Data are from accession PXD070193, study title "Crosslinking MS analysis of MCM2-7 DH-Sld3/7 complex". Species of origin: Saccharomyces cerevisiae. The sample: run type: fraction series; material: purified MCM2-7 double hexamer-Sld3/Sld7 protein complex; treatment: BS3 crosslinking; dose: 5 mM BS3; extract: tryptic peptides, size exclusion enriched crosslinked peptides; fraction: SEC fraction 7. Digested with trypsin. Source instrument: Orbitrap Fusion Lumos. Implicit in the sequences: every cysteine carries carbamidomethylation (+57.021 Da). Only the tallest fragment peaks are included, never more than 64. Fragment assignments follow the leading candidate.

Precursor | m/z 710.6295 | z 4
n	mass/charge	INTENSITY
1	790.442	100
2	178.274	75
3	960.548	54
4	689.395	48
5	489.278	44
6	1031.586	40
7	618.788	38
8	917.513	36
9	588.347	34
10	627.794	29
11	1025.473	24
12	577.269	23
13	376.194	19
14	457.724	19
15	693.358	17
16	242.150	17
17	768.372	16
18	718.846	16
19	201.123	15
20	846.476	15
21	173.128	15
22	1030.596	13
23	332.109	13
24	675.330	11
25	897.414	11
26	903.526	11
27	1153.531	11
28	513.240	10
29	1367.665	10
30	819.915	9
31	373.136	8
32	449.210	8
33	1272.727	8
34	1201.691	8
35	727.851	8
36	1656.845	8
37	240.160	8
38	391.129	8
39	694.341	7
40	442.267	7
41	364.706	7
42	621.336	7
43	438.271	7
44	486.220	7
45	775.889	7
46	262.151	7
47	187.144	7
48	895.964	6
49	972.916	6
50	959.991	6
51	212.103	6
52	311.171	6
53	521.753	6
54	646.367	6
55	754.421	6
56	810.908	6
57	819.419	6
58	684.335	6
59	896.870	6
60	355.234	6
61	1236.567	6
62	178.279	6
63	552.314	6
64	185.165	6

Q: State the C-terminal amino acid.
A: That is arginine (R).

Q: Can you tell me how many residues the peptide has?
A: 26 residues.

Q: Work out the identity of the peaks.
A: 173.128 internal-IS-28 | 201.123 internal-IS | 242.150 internal-AK(+42.01) | 262.151 y2 | 311.171 b6^2 | 355.234 internal-IAK(+42.01) | 376.194 y3 | 442.267 internal-SIAK(+42.01) | 449.210 b8^2 | 489.278 y4 | 513.240 b9^2 | 577.269 b10^2 | 588.347 y5 | 618.788 b11-18^2 | 621.336 b6 | 627.794 b11^2 | 675.330 b12-18^2 | 684.335 b12^2 | 689.395 y6 | 718.846 b13-18^2 | 727.851 b13^2 | 768.372 b7 | 790.442 y7 | 810.908 b15-18^2 | 819.915 b15^2 | 895.964 b16-18^2 | 897.414 b8 | 903.526 y8 | 959.991 b18-18^2 | 960.548 y9 | 1025.473 b9 | 1031.586 y10 | 1153.531 b10 | 1201.691 y11 | 1236.567 b11-18 | 1272.727 y12 | 1367.665 b12

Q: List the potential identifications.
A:
1. VAIHEAM(+15.99)EQQTISIAK(+42.01)AGITTVLNSR - 90%

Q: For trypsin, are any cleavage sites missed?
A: No site was missed.

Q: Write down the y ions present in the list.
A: y2, y3, y4, y5, y6, y7, y8, y9, y10, y11 and y12.

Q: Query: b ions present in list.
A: b6, b7, b8, b9, b10, b11, b12, b13 and b15.